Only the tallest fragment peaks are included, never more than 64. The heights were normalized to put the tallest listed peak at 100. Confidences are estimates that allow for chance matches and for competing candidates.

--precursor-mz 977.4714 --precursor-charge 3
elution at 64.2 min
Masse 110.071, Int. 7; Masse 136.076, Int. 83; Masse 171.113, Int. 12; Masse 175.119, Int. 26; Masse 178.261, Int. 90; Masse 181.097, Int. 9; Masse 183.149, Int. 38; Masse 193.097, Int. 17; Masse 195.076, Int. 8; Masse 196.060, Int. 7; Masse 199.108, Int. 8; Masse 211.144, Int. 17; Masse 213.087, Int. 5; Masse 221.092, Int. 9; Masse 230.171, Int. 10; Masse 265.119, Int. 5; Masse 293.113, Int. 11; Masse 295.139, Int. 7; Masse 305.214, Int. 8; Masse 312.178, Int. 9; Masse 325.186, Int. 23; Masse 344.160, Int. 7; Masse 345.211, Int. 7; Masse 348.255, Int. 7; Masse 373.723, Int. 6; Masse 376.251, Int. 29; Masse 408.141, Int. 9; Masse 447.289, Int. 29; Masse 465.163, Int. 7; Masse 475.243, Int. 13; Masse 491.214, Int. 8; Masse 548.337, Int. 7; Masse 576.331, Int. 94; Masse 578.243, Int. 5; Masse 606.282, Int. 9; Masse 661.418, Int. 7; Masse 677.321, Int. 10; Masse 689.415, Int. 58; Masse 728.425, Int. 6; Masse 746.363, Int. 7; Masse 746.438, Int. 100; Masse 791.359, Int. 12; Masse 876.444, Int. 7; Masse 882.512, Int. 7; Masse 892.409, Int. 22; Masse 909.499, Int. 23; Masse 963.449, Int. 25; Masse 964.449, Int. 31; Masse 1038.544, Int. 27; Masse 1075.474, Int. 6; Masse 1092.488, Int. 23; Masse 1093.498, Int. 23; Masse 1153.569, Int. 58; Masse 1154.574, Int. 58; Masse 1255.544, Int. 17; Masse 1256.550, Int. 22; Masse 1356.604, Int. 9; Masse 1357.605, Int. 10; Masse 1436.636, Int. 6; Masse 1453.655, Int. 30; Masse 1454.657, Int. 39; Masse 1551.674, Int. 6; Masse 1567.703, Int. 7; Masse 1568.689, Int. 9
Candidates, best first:
* [TMTpro]-AAEIGYEDPINPTYEATNAMYHR [99%]
Calculated monoisotopic mass: 2929.3877 Da
Protein: Proline dehydrogenase 1, mitochondrial (Prodh, Q9WU79)
Position in protein: 453-475
Species: Mus musculus
Order not fixed by the main ion series: P9-I10
Annotation: imm. H at 110.071, imm. Y at 136.076, internal IG at 171.113, y1 at 175.119, internal PT-18 at 181.097, internal PI-28 at 183.149, internal GY-28 at 193.097, internal PT at 199.108, internal PI at 211.144, internal DP at 213.087, internal GY at 221.092, internal TY at 265.119, internal YE at 293.113, cleaved tag at 305.214, y2 at 312.178, internal PIN at 325.186, a1 at 348.255, b1 at 376.251, internal YED at 408.141, b2 at 447.289, internal GYED at 465.163, y3 at 475.243, internal PTYE at 491.214, a3 at 548.337, b3 at 576.331, y4 at 606.282, a4 at 661.418, y5 at 677.321, b4 at 689.415, b5-18 at 728.425, b5 at 746.438, y6 at 791.359, y7 at 892.409, b6 at 909.499, y8 at 963.449, b7 at 1038.544, y9 at 1092.488, y9 isotope at 1093.498, b8 at 1153.569, b8 isotope at 1154.574, y10 at 1255.544, y10 isotope at 1256.550, y11 at 1356.604, y11 isotope at 1357.605, y12-17 at 1436.636, y12 at 1453.655, y12 isotope at 1454.657, y13 at 1567.703

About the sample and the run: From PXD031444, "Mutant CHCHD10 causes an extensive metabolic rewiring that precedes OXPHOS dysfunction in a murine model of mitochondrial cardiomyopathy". organism=Mus musculus. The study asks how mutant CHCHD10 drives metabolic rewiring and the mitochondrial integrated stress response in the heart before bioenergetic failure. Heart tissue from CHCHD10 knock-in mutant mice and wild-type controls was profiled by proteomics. Sample conditions: material: heart. The enzyme used for digestion was trypsin. Mass spectrometer Orbitrap Fusion Lumos, fragmentation HCD.